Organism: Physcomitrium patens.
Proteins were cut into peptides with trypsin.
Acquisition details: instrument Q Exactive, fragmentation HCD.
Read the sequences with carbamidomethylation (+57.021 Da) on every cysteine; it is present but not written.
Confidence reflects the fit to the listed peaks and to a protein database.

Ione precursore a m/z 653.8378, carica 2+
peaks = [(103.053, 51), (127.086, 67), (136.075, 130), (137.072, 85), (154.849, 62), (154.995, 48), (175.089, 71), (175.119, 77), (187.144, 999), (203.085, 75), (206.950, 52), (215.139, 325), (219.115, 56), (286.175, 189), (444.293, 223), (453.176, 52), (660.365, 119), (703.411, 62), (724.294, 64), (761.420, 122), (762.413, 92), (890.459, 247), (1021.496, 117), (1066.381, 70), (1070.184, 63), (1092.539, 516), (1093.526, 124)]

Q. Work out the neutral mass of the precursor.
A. Subtract 1.00728 from the m/z and multiply the result by 2: 1305.661 Da.

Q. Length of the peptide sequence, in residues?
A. Length: 12 residues.

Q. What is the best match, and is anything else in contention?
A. TIAMETTDGLVR
How sure: confident

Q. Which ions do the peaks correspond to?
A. 175.119 y1; 444.293 y4; 660.365 y6; 761.420 y7; 890.459 y8; 1021.496 y9; 1092.539 y10; 215.139 b2; 286.175 b3; 187.144 a2; 175.089 internal AM-CO; 203.085 internal AM

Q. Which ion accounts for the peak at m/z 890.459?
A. Identity of m/z 890.459: y8 - the last 8 residues (ETTDGLVR), charge 1+.